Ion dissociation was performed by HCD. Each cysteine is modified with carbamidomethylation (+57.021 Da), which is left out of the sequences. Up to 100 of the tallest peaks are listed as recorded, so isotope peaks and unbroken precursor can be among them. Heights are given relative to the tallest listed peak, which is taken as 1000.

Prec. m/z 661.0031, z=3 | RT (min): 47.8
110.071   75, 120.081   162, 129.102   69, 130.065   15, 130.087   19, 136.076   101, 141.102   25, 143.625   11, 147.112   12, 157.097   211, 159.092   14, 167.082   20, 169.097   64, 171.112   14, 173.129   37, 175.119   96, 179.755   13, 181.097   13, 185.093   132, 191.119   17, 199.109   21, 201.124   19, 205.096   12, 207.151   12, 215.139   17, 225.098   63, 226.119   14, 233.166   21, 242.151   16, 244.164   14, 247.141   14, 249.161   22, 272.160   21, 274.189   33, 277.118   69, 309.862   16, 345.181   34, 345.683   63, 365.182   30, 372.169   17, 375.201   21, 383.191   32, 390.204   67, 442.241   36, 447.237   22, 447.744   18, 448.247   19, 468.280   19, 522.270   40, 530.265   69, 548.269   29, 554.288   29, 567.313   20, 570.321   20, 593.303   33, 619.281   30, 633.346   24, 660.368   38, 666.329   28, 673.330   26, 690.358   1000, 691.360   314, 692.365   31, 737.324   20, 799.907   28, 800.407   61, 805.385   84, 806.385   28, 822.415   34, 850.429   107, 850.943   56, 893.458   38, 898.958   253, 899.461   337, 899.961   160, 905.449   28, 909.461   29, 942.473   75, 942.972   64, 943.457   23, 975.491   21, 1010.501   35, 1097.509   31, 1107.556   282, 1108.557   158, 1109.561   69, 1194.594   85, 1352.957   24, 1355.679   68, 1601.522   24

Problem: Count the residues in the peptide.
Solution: 18 amino acid residues.

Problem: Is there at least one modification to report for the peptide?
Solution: No, there is none to report.

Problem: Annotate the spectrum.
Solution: [(120.081, "imm(F)"), (141.102, "internal PA-28"), (157.097, "a(2)"), (159.092, "imm(W)"), (167.082, "b(2)-18"), (169.097, "internal PA"), (171.112, "internal AV"), (175.119, "y(1)"), (181.097, "internal PT-18"), (185.093, "b(2)"), (199.109, "internal PT"), (345.683, "y(6)^2"), (365.182, "b(4)-18"), (375.201, "y(3)"), (383.191, "b(4)"), (442.241, "internal PTSR"), (522.270, "y(4)"), (593.303, "y(5)"), (666.329, "internal PPWAVD"), (673.330, "y(6)-17"), (690.358, "y(6)"), (691.360, "y(6) isotope"), (692.365, "y(6) 2nd isotope"), (799.907, "y(14)^2"), (805.385, "y(7)"), (806.385, "y(7) isotope"), (850.429, "y(15)^2"), (898.958, "y(16)^2"), (899.461, "y(16)^2 isotope"), (899.961, "y(16)^2 2nd isotope"), (942.473, "y(17)^2"), (942.972, "y(17)^2 isotope"), (975.491, "y(9)"), (1355.679, "y(12)")]

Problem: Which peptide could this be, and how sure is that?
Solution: PSPTSRPPWAVDPAFAER (prob. 99%)

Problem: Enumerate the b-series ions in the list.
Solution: b2 and b4.